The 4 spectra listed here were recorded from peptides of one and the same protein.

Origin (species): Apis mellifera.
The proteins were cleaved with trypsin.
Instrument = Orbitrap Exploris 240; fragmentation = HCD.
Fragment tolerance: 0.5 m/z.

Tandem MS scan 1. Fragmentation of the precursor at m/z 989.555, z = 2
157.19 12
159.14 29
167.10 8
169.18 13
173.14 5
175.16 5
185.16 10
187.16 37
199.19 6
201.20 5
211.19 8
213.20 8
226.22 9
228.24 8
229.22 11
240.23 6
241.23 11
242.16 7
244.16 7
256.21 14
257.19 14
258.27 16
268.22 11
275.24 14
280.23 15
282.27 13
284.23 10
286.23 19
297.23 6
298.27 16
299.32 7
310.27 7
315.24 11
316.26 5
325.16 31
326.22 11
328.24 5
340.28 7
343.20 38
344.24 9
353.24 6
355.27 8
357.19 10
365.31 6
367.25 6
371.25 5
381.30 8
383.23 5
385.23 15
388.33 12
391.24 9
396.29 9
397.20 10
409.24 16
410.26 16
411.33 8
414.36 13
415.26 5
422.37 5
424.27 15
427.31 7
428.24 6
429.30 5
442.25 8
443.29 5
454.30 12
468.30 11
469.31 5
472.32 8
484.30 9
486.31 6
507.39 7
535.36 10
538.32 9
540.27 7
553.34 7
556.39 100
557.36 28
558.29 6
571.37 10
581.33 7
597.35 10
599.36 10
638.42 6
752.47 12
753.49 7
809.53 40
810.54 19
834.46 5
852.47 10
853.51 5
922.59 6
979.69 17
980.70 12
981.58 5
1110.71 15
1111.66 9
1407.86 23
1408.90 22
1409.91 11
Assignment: SVVGVEPSIMGIGPVPAIQK [firm]
Annotated peaks: 159.14 = a2; 169.18 = b2-H2O; 187.16 = b2; 257.19 = y2-H2O; 258.27 = a3; 268.22 = b3-H2O; 275.24 = y2; 286.23 = b3; 315.24 = a4; 325.16 = b4-H2O; 343.20 = b4; 371.25 = y3-NH3; 388.33 = y3; 414.36 = a5; 424.27 = b5-H2O; 442.25 = b5; 538.32 = y5-H2O; 553.34 = b6-H2O; 556.39 = y5; 557.36 = y5 M+1; 571.37 = b6; 638.42 = y6-NH3; 752.47 = y7; 753.49 = y7 M+1; 809.53 = y8; 810.54 = y8 M+1; 922.59 = y9; 979.69 = y10; 1110.71 = y11; 1111.66 = y11 M+1; 1407.86 = y14; 1408.90 = y14 M+1

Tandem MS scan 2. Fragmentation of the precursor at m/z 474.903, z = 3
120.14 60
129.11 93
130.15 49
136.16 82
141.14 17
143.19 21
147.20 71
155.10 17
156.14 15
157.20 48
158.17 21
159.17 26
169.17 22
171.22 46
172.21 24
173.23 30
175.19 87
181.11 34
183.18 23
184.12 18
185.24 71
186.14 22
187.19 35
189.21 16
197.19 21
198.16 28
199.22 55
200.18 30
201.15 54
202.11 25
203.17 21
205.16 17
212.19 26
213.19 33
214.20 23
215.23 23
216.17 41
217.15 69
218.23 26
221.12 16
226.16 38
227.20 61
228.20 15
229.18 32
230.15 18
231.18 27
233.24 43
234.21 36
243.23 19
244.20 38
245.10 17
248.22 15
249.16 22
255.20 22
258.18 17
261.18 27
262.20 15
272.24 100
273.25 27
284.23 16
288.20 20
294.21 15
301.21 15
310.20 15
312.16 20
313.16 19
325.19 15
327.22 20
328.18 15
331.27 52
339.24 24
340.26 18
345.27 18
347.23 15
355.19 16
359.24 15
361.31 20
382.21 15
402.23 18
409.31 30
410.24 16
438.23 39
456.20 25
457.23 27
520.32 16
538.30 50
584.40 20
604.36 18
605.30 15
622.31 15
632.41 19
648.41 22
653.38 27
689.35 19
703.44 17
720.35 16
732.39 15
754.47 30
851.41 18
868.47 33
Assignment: QDIVVNTDEHPR [firm]
Annotated peaks: 157.20 = y1-H2O; 175.19 = y1; 216.17 = a2; 244.20 = b2; 272.24 = y2; 339.24 = b3-H2O; 409.31 = y3; 456.20 = b4; 538.30 = y4; 653.38 = y5; 754.47 = y6; 868.47 = y7

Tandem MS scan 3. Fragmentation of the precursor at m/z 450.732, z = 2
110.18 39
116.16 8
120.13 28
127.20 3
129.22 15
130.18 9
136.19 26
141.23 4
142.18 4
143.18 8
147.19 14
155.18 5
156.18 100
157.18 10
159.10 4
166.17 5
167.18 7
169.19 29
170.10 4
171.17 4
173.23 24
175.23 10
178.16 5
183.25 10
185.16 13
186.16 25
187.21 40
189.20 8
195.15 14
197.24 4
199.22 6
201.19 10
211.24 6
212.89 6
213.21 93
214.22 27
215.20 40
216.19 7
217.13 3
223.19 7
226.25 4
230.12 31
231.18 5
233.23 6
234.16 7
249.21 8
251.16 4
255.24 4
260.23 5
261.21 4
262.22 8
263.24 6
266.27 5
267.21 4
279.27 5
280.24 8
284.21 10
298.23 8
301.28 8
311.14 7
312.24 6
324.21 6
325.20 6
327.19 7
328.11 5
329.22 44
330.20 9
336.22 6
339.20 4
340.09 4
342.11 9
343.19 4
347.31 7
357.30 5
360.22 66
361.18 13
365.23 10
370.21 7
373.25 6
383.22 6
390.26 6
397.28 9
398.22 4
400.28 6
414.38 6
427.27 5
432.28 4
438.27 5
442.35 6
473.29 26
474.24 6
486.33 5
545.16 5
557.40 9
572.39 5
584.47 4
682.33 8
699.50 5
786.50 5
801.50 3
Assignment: VDNVIFGH [firm]
Annotated peaks: 110.18 = imm H; 120.13 = imm F; 156.18 = y1; 187.21 = a2; 195.15 = y2-H2O; 197.24 = b2-H2O; 213.21 = y2; 215.20 = b2; 301.28 = a3; 311.14 = b3-H2O; 329.22 = b3; 360.22 = y3; 361.18 = y3 M+1; 473.29 = y4; 474.24 = y4 M+1; 572.39 = y5; 801.50 = y7

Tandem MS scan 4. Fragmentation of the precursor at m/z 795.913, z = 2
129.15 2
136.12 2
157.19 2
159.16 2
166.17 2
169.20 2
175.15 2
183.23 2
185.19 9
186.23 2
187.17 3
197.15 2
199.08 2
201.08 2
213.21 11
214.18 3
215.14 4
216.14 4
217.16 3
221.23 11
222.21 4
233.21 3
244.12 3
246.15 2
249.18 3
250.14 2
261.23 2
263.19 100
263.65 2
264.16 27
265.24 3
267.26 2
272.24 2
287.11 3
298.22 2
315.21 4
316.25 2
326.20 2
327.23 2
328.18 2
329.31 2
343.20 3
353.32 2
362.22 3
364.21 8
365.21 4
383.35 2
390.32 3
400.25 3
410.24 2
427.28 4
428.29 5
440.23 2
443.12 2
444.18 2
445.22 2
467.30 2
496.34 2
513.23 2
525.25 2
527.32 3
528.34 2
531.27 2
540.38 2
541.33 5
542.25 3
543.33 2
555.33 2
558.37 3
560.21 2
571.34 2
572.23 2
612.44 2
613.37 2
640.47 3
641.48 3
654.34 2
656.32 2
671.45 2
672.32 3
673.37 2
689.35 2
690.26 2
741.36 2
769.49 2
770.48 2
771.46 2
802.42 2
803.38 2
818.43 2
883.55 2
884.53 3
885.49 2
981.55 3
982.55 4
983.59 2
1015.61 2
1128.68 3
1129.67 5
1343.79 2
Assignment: IVLTGGVENMSQVPF [firm]
Annotated peaks: 166.17 = y1; 185.19 = a2; 213.21 = b2; 246.15 = y2-NH3; 263.19 = y2; 326.20 = b3; 362.22 = y3; 427.28 = b4; 541.33 = b6; 640.47 = b7; 690.26 = y6-H2O; 769.49 = b8; 883.55 = b9

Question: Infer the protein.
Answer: 3-ketoacyl-CoA thiolase, mitochondrial (408291, A0A7M7R2I6).

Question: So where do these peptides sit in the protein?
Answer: VDNVIFGH (52-59), IVLTGGVENMSQVPF (115-129), QDIVVNTDEHPR (215-226), SVVGVEPSIMGIGPVPAIQK (285-304).

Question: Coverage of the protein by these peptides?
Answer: covered=55; length=399 residues; coverage=14%